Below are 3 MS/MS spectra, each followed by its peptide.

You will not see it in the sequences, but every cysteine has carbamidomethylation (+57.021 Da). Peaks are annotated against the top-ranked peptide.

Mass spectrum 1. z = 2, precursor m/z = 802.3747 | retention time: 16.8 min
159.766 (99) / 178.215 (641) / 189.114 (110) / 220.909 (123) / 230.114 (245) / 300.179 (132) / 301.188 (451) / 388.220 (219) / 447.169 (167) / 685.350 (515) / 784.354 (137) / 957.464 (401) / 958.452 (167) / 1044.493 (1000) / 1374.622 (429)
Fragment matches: 230.114: b2, 301.188: y3, 388.220: y4, 447.169: b4, 685.350: y7, 957.464: y11, 958.452: y11 isotope, 1044.493: y12, 1374.622: y15
Proposed peptide: TQGCLSGGGTPAESPGK
ID confidence: fairly high
Chemical formula: C64H106N20O26S; Monoisotopic mass: 1602.7308 Da; Error: +2.5 ppm; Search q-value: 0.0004

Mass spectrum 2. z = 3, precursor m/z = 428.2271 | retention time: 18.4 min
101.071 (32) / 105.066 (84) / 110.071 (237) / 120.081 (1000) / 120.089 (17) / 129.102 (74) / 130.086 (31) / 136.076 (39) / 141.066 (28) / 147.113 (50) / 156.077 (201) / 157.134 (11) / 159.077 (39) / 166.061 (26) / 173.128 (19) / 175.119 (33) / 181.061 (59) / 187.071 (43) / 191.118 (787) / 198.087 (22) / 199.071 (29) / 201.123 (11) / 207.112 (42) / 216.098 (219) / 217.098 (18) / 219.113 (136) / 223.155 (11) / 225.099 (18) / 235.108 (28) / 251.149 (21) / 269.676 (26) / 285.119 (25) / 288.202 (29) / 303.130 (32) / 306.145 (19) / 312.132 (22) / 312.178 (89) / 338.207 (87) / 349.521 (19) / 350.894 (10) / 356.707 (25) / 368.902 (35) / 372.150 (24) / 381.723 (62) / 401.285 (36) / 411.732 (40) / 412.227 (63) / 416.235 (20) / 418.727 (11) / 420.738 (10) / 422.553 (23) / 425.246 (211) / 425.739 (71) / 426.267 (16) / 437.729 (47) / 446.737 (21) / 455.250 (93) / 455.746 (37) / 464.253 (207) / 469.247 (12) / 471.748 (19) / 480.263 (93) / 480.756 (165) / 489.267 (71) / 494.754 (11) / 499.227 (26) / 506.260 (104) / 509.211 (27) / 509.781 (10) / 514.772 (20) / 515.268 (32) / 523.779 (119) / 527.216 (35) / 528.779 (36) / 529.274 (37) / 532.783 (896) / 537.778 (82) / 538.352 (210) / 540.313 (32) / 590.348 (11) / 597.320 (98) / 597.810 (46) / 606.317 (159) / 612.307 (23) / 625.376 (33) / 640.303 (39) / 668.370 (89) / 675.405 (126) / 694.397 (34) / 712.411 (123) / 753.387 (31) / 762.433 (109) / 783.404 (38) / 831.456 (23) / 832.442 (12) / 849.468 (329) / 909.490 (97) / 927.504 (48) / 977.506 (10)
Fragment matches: 101.071: Imm-Q, 110.071: Imm-H, 120.081: Imm-F, 156.077: y1, 191.118: a2, 198.087: int(SQ-H2O), 207.112: int(FS-CO), 216.098: int(SQ), 217.098: int(FS-H2O), 219.113: b2, 223.155: int(HL-CO), 225.099: int(SH), 235.108: int(FS), 251.149: int(HL), 269.676: y4++, 285.119: int(SQS-H2O), 303.130: int(SQS), 306.145: b3, 312.132: int(SSH), 312.178: y2, 338.207: y5++, 381.723: y6++, 416.235: y7-H2O++, 422.553: precursor-NH3+++, 480.263: y8-H2O++, 480.756: y8-NH3++, 489.267: y8++, 523.779: y9-H2O++, 532.783: y9++, 597.810: y10-NH3++, 606.317: y10++, 675.405: y5, 762.433: y6, 831.456: y7-H2O, 832.442: y7-NH3, 849.468: y7
Proposed peptide: AFSQSSHLLRH
ID confidence: high
Chemical formula: C56H87N19O16; Monoisotopic mass: 1281.6578 Da; Error: +1.3 ppm; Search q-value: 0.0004

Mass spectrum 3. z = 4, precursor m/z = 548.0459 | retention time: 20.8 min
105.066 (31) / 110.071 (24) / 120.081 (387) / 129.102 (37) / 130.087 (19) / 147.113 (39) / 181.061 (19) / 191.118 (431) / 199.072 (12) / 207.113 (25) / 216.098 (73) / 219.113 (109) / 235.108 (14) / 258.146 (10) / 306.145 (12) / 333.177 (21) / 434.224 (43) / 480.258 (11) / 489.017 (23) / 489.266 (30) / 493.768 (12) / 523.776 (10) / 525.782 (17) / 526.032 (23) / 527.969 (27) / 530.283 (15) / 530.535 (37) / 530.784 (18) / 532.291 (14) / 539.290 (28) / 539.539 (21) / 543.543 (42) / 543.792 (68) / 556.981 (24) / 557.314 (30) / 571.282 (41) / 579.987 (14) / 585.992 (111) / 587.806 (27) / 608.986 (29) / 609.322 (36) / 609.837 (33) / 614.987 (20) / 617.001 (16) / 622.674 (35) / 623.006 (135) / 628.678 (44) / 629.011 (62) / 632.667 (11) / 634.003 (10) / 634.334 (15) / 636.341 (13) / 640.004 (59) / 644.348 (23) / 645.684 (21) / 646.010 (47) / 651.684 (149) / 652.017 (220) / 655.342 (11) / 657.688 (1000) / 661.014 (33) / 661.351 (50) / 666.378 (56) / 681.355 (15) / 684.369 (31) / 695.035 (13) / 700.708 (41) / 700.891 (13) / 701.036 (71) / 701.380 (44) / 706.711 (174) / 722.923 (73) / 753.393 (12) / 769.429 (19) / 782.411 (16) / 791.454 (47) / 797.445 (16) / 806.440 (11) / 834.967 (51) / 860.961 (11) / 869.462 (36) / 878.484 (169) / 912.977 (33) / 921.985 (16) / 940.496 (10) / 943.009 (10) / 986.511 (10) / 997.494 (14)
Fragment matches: 110.071: Imm-H, 120.081: Imm-F, 129.102: y1-H2O, 130.087: y1-NH3, 147.113: y1, 191.118: a2, 207.113: int(FS-CO), 216.098: int(SQ), 219.113: b2, 235.108: int(FS), 258.146: y2-H2O, 306.145: b3, 333.177: y3, 434.224: y4, 527.969: y13+++, 530.283: y18++++, 530.535: y18++++ isotope, 530.784: y18++++ 2nd isotope, 543.543: precursor-H2O++++, 543.792: precursor-NH3++++, 556.981: y14+++, 557.314: y14+++ isotope, 571.282: y5, 609.837: y10++, 628.678: y16+++, 629.011: y16+++ isotope, 657.688: y17+++, 666.378: y11++, 684.369: y6, 706.711: y18+++, 722.923: y12++, 791.454: y13++, 797.445: y7, 834.967: y14++, 869.462: b15-H2O++
Proposed peptide: AFSQSSHLLRHQIIHTGEK
ID confidence: high
Chemical formula: C96H153N31O28; Monoisotopic mass: 2188.1501 Da; Error: +2.0 ppm; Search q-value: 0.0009

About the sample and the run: Experimental condition: run type: standard; material: synthetic tryptic peptide pool. The peptide ions were fragmented by HCD; the mass spectrometer was Orbitrap Fusion ETD. No biological sample was used; the peptides were synthesised.